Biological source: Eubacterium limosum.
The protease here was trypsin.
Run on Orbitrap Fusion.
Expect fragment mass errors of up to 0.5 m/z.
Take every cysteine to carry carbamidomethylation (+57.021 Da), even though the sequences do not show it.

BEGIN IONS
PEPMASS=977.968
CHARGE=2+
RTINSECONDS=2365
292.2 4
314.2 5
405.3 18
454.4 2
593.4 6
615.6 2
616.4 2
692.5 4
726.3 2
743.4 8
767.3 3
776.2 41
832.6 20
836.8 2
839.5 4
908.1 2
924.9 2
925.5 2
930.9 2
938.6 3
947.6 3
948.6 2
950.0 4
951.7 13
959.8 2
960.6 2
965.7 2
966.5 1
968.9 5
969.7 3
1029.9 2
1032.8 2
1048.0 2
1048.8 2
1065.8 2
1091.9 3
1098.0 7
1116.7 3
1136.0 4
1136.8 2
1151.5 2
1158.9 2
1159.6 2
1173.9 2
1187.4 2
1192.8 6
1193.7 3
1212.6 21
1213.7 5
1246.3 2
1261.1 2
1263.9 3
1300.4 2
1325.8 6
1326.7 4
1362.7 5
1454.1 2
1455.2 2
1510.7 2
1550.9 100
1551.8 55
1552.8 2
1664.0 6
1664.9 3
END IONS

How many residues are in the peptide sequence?
It contains 16 residues.

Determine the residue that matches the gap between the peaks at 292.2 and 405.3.
The interval measures 113.1 and matches leucine or isoleucine (L/I), residue mass 113.1.

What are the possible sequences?
MCIPQIDEEFVFDALK (0.99)

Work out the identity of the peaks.
593.4 (y5), 692.5 (y6), 839.5 (y7), 1212.6 (y10), 1325.8 (y11), 1550.9 (y13), 776.2 (y13^2), 1664.0 (y14), 832.6 (y14^2), 292.2 (b2), 405.3 (b3), 743.4 (b6), 1116.7 (b9), 1362.7 (b11), 1213.7 (y10 M+1), 1326.7 (y11 M+1), 1551.8 (y13 M+1), 1664.9 (y14 M+1)

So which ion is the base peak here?
What appears at m/z 1550.9 is y13, namely the last 13 residues (PQIDEEFVFDALK), charge 1+.

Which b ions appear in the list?
b2, b3, b6, b9 and b11.

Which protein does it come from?
Branched-chain-amino-acid aminotransferase (B2M23_04105, A0AAC9W5C7), residues 100 to 115; the same sequence is also encoded elsewhere (other genes: 1).

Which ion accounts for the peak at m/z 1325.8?
The peak at m/z 1325.8 comes from y11, that is, the last 11 residues (IDEEFVFDALK), charge 1+.